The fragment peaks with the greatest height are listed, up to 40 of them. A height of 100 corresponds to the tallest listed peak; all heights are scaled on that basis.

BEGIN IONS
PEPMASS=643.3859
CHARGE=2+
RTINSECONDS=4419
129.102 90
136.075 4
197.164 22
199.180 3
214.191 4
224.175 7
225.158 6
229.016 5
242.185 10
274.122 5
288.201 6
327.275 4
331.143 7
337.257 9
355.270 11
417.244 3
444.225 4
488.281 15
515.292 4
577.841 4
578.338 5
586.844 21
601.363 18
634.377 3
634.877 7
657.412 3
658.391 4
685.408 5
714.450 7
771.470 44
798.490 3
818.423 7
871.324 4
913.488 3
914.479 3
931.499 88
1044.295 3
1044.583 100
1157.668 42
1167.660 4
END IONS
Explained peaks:
- 1044.583: y9
- 931.499: y8
- 771.470: y7
- 1157.668: y10
- 601.363: y5
- 488.281: y4
- 355.270: b3
- 242.185: b2
- 337.257: b3-H2O
- 331.143: int. LC[+57.0215]G
- 224.175: b2-H2O
- 634.877: parent-NH3++
- 714.450: y6
- 288.201: y2
- 225.158: b2-NH3
- 578.338: b10++ M+1
- 274.122: int. LC[+57.0215]
- 685.408: b6
- 577.841: b10++
- 444.225: int. LLC[+57.0215]G
- 214.191: a2
- 327.275: a3
- 515.292: b4
- 417.244: y3
- 634.377: parent-H2O++
- 914.479: y8-NH3
- 798.490: b7
- 657.412: a6
- 913.488: y8-H2O
ID: KLLC[+57.0215]GLLAERL (very strong, 99%)
Monoisotopic mass: 1284.7588 Da; Explained intensity: 72%; Precursor neutral mass: 1284.757 Da

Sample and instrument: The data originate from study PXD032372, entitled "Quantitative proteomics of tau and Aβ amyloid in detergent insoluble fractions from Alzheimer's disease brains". Sample from Homo sapiens. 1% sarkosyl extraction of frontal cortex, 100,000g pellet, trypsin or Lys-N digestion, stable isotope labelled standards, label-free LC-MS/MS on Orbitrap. Sample details: material: frontal cortex; clinical group: Alzheimer's disease. Digested with Lys-N. The measurements used Orbitrap Eclipse as the mass spectrometer and HCD for fragmentation.